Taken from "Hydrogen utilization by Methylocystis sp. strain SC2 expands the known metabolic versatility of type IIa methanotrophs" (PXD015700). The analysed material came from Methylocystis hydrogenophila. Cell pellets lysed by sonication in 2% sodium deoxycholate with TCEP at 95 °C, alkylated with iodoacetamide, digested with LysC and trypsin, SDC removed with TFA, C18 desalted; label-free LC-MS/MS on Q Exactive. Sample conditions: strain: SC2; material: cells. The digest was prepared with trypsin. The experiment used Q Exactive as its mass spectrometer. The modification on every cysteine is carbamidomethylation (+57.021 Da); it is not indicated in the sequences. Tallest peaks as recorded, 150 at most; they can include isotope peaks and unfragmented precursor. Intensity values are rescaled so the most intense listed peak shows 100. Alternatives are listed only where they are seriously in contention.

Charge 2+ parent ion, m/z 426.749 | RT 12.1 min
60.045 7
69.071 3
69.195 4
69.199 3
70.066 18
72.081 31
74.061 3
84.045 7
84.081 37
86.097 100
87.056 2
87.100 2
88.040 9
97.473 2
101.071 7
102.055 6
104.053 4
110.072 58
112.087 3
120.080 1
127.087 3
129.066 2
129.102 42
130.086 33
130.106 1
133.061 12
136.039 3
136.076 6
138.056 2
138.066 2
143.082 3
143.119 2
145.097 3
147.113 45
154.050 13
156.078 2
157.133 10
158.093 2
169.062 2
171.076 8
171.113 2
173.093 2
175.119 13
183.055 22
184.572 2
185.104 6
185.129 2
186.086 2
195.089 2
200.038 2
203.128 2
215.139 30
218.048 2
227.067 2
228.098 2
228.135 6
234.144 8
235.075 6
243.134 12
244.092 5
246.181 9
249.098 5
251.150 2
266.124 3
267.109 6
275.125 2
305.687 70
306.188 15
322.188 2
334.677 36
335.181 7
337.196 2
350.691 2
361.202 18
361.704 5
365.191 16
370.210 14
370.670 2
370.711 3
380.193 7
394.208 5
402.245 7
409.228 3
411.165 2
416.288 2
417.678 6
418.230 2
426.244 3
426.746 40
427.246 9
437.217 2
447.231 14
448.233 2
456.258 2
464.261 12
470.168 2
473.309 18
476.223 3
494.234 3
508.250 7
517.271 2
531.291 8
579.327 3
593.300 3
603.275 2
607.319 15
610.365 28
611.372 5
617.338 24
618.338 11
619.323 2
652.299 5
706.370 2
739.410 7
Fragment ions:
y1: 147.113
y2: 246.181
y4: 416.288
y5: 473.309
y6: 610.365
y6++: 305.687
y7: 739.410
y7++: 370.210
b2: 243.134
b3: 380.193
b4: 437.217
b5: 508.250
b6: 607.319
y1-H2O: 129.102
y1-NH3: 130.086
y7-H2O++: 361.202
a2: 215.139
a6: 579.327
int(GA-CO): 101.071
int(GA): 129.066
int(AV-CO): 143.119
int(AV): 171.113
int(HG): 195.089
int(GAV): 228.135
int(EH-H2O): 249.098
int(HGA): 266.124
int(EH): 267.109
int(HGAV): 365.191
immonium V: 72.081
immonium E-H2O: 84.045
immonium K-NH3: 84.081
immonium L/I: 86.097
immonium E: 102.055
immonium H: 110.072
immonium L/I isotope: 87.100
y1-H2O isotope: 130.106
y6++ isotope: 306.188
y7-H2O++ isotope: 361.704
y7++ isotope: 370.711
y6 isotope: 611.372
Match: IEHGAVVK, probability 99%
Mods: none
Formula: C38H65N11O11
Theoretical neutral mass: 851.4865 Da
Intensity explained: 61%
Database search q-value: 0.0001
Source protein: Uncharacterized protein (EHO51_13475, A0A3G8M985)
Residues: 53-60
Order taken from the database: none